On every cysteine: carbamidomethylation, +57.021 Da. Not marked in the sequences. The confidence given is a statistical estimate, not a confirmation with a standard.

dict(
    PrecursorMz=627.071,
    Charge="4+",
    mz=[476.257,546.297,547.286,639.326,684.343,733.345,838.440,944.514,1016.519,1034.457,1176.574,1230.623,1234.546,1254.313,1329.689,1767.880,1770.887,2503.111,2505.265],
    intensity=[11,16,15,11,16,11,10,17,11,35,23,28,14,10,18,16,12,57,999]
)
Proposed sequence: HIK[Lactyl]ATDVMAHVAGFTVAHDVSAR (0.30); or another sequence or form (0.70)
Measured neutral mass: 2504.255 Da
Identified fragments:
  547.286 y5
  684.343 y6
  1176.574 b10
  1230.623 y12
  1329.689 y13
  1767.880 y17
  2505.265 precursor

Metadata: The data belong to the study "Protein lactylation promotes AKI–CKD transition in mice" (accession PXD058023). The sample comes from Mus musculus. The peptides come from proteins digested with trypsin. MS/MS acquired on timsTOF Pro. The software merged each recognised isotope cluster into one peak at charge 1.